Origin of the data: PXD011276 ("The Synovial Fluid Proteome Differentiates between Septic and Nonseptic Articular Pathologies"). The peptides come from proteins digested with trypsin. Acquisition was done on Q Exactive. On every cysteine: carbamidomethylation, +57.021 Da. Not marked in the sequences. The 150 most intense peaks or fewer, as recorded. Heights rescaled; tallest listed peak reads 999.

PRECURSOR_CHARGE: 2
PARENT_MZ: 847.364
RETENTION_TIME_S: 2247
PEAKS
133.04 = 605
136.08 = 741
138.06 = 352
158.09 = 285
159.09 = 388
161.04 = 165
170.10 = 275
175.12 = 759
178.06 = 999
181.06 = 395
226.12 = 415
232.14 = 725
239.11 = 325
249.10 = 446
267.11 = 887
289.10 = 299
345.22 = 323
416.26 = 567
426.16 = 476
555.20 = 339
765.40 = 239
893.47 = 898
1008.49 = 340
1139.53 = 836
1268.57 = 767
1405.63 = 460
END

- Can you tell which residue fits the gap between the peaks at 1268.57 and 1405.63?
  The peaks are 137.06 apart, matching histidine (H) with residue mass 137.06.

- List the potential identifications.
  CQHEMDQYWAIGR (prob. 99%)

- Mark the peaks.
  y7 (893.47) | int HE (267.11) | y9 (1139.53) | y10 (1268.57) | y1 (175.12) | Imm-Y (136.08) | y2 (232.14) | a1 (133.04) | y4 (416.26) | b3 (426.16) | y11 (1405.63) | int HE-H2O (249.10) | Imm-W (159.09) | y8 (1008.49) | b4 (555.20) | int HE-CO (239.11) | y3 (345.22) | b2 (289.10) | y1-NH3 (158.09) | y6 (765.40)

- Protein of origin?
  Complement component C8 beta chain (C8B, A0A3Q2LBD1), residues 162 to 174.

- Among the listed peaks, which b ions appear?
  b2, b3 and b4.